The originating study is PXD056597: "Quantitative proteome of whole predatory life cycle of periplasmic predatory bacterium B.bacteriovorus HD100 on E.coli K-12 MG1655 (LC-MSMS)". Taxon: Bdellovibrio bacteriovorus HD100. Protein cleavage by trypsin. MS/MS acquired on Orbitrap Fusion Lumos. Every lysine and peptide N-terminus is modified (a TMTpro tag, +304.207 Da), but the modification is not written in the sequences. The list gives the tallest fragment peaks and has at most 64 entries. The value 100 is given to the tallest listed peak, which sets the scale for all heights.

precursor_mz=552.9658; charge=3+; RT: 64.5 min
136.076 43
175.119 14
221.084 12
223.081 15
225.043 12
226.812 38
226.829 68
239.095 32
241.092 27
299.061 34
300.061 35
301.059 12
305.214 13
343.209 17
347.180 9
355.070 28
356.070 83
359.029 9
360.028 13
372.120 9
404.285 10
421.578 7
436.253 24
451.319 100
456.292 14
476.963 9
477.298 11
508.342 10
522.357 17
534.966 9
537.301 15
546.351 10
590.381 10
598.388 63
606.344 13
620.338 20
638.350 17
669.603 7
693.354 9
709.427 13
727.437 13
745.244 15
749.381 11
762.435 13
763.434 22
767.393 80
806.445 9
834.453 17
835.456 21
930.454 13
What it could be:
1. MTTEYEFK [99%]
Precursor error: +1.8 ppm | Cleavages seen: 7 of 7 | Source protein: Acetyltransferase (Bd0335, Q6MQW7) | Protein's organism: Bdellovibrio bacteriovorus | Order not shown by the fragments: none
Assignments: 136.08 is imm. Y | 305.21 is cleaved tag | 436.25 is b1 | 451.32 is y1 | 537.30 is b2 | 598.39 is y2 | 620.34 is b3-H2O | 638.35 is b3 | 727.44 is y3 | 749.38 is b4-H2O | 767.39 is b4 | 930.45 is b5